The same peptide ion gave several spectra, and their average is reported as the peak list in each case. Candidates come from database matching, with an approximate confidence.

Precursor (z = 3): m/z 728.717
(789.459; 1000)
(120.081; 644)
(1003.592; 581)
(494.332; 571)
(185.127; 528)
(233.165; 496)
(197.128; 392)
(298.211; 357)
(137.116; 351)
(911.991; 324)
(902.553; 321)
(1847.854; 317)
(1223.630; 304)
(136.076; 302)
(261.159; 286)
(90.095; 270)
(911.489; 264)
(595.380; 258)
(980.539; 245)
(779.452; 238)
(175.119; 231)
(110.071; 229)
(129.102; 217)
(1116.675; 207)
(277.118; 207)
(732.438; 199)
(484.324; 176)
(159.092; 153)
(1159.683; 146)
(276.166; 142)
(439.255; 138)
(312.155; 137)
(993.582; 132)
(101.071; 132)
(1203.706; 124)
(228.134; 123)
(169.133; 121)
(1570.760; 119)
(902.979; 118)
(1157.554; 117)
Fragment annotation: 185.127 = y1+, 494.332 = y4+, 595.380 = y5+, 732.438 = y6+, 789.459 = y7+, 1003.592 = y9+, 1116.675 = y10+, 1203.706 = y11+, 911.489 = y16++, 902.979 = y16-NH3++, 233.165 = int IF-CO, 261.159 = int IF, 277.118 = int FE, 110.071 = imm H, 120.081 = imm F, 911.991 = y16++ isotope
Top hit: M[+15.9949]SKIFEDNSLTIGHTPLVR[+10.0083], 0.99
Mods: oxidation on M1 and a heavy SILAC label on R19
Chemical formula: C89[13C]6H156N22[15N]4O30S
Theoretical neutral mass: 2183.1284 Da
Intensity explained: 54%
Bonds covered: 9 of 18
Protein's organism: Escherichia coli
Stretches of unproven order: M1-K3, I4-N8, T11-I12, P16-V18

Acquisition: The sample comes from Escherichia coli. Fragmentation: HCD.